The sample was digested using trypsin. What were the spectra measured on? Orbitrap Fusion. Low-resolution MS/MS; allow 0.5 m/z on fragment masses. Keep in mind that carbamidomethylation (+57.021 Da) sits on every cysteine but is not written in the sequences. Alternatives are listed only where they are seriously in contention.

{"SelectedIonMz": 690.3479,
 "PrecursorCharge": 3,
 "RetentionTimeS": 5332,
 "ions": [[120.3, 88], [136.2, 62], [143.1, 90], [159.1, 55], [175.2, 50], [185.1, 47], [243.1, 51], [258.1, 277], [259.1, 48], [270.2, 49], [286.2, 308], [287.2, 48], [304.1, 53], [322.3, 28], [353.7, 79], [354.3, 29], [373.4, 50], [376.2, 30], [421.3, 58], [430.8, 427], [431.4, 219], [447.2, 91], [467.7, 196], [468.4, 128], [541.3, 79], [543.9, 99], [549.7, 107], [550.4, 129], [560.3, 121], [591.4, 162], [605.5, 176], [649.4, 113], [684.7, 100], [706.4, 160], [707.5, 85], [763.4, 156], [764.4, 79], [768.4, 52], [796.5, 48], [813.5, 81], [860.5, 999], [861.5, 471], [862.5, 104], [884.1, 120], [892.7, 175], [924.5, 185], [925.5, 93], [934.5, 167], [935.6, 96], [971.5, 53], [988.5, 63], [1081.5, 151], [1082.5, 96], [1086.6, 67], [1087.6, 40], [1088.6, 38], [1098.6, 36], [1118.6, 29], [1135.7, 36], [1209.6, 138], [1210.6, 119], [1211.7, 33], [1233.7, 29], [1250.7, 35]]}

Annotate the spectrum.
  175.2 y1 +R
  373.4 y3 +VV
  591.4 y5 +AF
  706.4 y6 +D
  763.4 y7 +G
  860.5 y8 +P
  430.8 y8++
  988.5 y9 +Q
  1135.7 y10 +F
  1250.7 y11 +D
  892.7 y16++
  286.2 b2 +(+26)-VC
  304.1 b5++ +PSH
  934.5 b8 +VLD
  467.7 b8++
  1081.5 b9 +F
  541.3 b9++
  1209.6 b10 +Q
  605.5 b10++
  971.5 y9-NH3
  1118.6 y10-NH3
  1233.7 y11-NH3
  258.1 a2
  684.7 parent-H2O+++
  120.3 immonium F
  707.5 y6 M+1
  764.4 y7 M+1
  861.5 y8 M+1
  935.6 b8 M+1
  1082.5 b9 M+1
  1210.6 b10 M+1

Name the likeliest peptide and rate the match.
(+26)-VCPSHVLDFQPGDAFVVR
How sure: high, 85%
Alternative assignments: another sequence or form (very low, 15%)

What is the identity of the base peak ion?
m/z 860.5 = y8; the last 8 residues (PGDAFVVR), charge 1+.

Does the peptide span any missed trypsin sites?
No missed sites.

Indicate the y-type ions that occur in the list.
y1, y3, y5, y6, y7, y8, y9, y10, y11 and y16.